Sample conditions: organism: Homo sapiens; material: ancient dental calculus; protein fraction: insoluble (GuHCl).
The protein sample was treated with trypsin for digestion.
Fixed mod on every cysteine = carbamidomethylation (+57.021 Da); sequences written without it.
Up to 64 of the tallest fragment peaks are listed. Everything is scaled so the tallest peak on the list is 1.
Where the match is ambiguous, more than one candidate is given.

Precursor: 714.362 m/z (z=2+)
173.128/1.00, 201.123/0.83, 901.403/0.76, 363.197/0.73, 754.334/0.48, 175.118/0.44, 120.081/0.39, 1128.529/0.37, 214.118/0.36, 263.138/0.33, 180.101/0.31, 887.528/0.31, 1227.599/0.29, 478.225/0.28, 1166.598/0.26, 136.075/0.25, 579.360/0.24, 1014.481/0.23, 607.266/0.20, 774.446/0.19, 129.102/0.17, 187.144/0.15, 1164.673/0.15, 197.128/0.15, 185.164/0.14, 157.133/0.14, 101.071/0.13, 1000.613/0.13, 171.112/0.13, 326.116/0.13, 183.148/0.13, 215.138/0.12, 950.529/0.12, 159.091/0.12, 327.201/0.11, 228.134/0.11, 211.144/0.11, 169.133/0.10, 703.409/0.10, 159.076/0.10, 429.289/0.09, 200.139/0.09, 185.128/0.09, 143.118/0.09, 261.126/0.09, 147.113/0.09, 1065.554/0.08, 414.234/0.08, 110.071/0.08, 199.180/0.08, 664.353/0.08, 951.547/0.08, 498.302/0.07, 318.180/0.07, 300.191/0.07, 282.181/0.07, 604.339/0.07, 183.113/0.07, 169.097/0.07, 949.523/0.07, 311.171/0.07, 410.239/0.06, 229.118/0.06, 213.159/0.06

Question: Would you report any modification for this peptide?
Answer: None to report.

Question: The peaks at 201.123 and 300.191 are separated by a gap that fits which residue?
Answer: Measured gap 99.068 versus residue mass 99.068: a match to valine (V).

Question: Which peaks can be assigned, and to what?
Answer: y1 = 175.118, y3 = 363.197, y4 = 478.225, y5 = 607.266, y6 = 754.334, y7 = 901.403, y8 = 1014.481, y9 = 1128.529, y10 = 1227.599, b2 = 201.123, b3 = 300.191, b4 = 414.234, b2-H2O = 183.113, b3-H2O = 282.181, a2 = 173.128, internal-NL-CO = 200.139, internal-VN = 214.118, internal-NL = 228.134, internal-VNL = 327.201, immonium F = 120.081

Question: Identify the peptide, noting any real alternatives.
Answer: TVVNLFFEDSTR 99%